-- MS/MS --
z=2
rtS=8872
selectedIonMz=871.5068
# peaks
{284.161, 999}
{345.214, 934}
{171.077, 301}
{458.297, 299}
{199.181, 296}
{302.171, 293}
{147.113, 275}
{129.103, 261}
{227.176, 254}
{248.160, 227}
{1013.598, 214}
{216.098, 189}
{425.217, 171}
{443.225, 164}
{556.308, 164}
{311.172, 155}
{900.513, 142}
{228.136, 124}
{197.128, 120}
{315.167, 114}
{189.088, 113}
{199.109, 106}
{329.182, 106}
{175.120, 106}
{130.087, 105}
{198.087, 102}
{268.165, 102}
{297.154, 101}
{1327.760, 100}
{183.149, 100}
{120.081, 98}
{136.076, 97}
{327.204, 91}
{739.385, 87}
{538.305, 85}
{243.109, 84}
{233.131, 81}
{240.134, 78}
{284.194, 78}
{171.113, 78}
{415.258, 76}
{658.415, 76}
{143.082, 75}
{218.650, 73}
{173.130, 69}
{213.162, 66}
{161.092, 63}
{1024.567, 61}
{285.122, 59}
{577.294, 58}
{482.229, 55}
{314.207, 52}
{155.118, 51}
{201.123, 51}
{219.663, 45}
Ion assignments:
- 147.113: y1
- 248.160: y2
- 345.214: y3
- 458.297: y4
- 658.415: y6
- 900.513: y8
- 1013.598: y9
- 1327.760: y12
- 189.088: b2
- 302.171: b3
- 415.258: b4
- 129.103: y1-H2O
- 130.087: y1-NH3
- 327.204: y3-H2O
- 171.077: b2-H2O
- 284.161: b3-H2O
- 161.092: a2
- 171.113: int PT-CO
- 173.130: int TV-CO
- 198.087: int NT-H2O
- 199.109: int PT
- 199.181: int LI-CO
- 201.123: int TV
- 213.162: int VI
- 216.098: int NT
- 227.176: int LI
- 228.136: int IN
- 243.109: int NQ
- 297.154: int NTV-H2O
- 311.172: int INT-H2O
- 314.207: int TVI
- 315.167: int NTV
- 329.182: int INT
- 443.225: int INQS
What it could be:
1. STLINTVINQSLLPTK - 99%
Modified residues: none
Error: +0.3 ppm
Explained intensity: 78%
Backbone bonds with an ion: 10 of 15
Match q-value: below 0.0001
Protein's organism: Proteus mirabilis
Observed mass: 1740.999 Da
Stretches of unproven order: S1-T2, N5-V7, N9-Q10, S11-L12

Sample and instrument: Species in the dataset: Candida albicans and Proteus mirabilis HI4320. Sample details: strain: HI4320; medium: KBM cell culture medium; treatment: none (unconditioned medium); time: 5 h. Digestion: trypsin. Measured on Q Exactive HF.